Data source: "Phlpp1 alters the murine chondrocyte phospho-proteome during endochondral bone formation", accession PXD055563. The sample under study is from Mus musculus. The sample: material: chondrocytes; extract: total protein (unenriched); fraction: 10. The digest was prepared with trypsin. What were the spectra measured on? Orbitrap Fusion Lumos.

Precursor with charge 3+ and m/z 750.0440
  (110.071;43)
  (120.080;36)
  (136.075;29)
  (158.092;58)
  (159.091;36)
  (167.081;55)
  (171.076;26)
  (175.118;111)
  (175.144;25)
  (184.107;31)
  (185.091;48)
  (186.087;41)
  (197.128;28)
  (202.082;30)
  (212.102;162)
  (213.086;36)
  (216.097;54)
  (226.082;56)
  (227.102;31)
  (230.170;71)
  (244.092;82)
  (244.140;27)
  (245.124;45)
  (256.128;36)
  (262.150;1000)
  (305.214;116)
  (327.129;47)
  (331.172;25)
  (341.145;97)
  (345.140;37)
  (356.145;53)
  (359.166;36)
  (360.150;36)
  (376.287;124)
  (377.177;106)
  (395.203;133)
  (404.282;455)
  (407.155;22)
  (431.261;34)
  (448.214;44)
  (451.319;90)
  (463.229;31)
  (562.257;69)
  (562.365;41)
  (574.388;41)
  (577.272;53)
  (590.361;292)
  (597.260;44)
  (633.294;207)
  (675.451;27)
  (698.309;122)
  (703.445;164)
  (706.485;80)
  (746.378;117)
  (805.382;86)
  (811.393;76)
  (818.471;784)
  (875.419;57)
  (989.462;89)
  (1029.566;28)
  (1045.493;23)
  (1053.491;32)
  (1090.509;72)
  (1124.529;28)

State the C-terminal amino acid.
R = arginine.

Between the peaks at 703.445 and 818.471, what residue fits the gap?
The residue mass of aspartate (D) is 115.027, which matches the gap of 115.026.

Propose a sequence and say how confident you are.
#1 (tmtpro)-VWLDPNETNEIANAN(deam)SR	near certain, 99%

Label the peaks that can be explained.
m/z 262.150: y2
m/z 818.471: b4
m/z 404.282: b1
m/z 590.361: b2
m/z 633.294: y6
m/z 703.445: b3
m/z 212.102: int(PN)
m/z 376.287: a1
m/z 746.378: y7
m/z 305.214: tag ion
m/z 175.118: y1
m/z 377.177: y3
m/z 341.145: int(PNE)
m/z 989.462: y9
m/z 244.092: int(NE)
m/z 1090.509: y10
m/z 562.257: y5
m/z 158.092: y1-NH3
m/z 875.419: y8
m/z 226.082: int(NE-H2O)
m/z 216.097: y4-NH3++
m/z 185.091: int(DP-CO)
m/z 327.129: int(DPN)
m/z 245.124: y2-NH3
m/z 448.214: y4
m/z 186.087: int(AN)
m/z 562.365: a2
m/z 345.140: int(NET)
m/z 359.166: y3-H2O
m/z 159.091: Imm-W
m/z 213.086: int(DP)
m/z 360.150: y3-NH3
m/z 184.107: int(PN-CO)
m/z 1029.566: b6
m/z 675.451: a3
m/z 244.140: y2-H2O

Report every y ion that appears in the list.
y1, y2, y3, y4, y5, y6, y7, y8, y9 and y10.